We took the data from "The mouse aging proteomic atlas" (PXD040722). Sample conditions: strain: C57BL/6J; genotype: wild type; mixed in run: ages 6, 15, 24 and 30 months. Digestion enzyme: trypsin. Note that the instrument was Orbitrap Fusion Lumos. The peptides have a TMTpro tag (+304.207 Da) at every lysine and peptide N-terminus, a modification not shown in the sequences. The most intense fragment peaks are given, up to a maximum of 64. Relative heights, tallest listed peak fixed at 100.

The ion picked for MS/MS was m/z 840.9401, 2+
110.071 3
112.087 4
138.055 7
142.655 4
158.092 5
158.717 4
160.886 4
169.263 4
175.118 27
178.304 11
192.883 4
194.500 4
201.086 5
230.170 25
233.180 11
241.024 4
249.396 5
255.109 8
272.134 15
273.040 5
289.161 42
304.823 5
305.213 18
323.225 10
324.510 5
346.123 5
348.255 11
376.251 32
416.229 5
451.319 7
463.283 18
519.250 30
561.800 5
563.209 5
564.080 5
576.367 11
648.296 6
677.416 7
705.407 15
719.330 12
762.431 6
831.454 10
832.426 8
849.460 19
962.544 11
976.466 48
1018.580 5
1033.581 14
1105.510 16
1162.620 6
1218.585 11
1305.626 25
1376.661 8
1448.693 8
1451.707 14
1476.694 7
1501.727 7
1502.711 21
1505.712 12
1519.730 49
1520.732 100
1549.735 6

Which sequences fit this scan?
ASLEGSLAETENR (0.99)

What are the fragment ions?
y9 at 976.47 | y2 at 289.16 | b1 at 376.25 | y4 at 519.25 | y1 at 175.12 | y12 at 1305.63 | b6 at 849.46 | intact tag at 305.21 | b2 at 463.28 | y10 at 1105.51 | b4 at 705.41 | y2-NH3 at 272.13 | b8 at 1033.58 | y6 at 719.33 | y11 at 1218.59 | b7 at 962.54 | a1 at 348.26 | b3 at 576.37 | b6-H2O at 831.45 | a4 at 677.42 | y5 at 648.30 | b5 at 762.43 | b9 at 1162.62 | y1-NH3 at 158.09 | AE internal at 201.09 | imm R-NH3 at 112.09

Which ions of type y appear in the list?
y1, y2, y4, y5, y6, y9, y10, y11 and y12.

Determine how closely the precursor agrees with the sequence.
The calculated value is m/z 840.9398, and the resulting error is +0.3 ppm.